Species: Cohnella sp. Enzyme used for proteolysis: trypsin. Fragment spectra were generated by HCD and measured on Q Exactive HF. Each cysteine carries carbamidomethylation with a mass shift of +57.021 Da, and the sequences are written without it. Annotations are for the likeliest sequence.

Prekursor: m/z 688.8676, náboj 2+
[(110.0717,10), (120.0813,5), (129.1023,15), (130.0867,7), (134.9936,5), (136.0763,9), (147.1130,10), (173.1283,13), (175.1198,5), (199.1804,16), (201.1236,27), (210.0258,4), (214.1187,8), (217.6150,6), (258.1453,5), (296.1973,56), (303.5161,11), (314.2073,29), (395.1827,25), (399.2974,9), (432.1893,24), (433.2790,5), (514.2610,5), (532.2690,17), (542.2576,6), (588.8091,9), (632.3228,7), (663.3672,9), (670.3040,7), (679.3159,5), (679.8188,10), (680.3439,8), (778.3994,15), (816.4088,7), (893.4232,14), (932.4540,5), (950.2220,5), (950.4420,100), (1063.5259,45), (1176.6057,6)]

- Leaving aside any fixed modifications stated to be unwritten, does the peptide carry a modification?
  No, none.

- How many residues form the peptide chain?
  Residue count: 13.

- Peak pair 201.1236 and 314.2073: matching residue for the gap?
  Observed difference: 113.0837. Matching residue: leucine or isoleucine (L/I). Residue mass: 113.0841.

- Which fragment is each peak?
  147.11 y1+ +K | 433.28 y4+ +TGK | 663.37 y6+ +TE | 778.40 y7+ +D | 893.42 y8+ +D | 950.44 y9+ +G | 1063.53 y10+ +I | 532.27 y10++ | 1176.61 y11+ +I | 588.81 y11++ | 632.32 y12++ +S | 201.12 b2+ +LS | 314.21 b3+ +I | 129.10 y1-H2O+ | 130.09 y1-NH3+ | 296.20 b3-H2O+ | 173.13 a2+

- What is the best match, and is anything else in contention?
  LSIIGDDTETGKK
Confidence: confident
Could also be: none

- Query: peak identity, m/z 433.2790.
  m/z 433.2790 is identified as y4+, representing the last 4 residues (TGKK), charge 1+.

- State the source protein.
  Peptide ABC transporter substrate-binding protein (KB449_21935, A0ABT6TL90, Cohnella hashimotonis), residues 410 to 422.

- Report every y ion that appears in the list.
  y1, y4, y6, y7, y8, y9, y10, y11 and y12.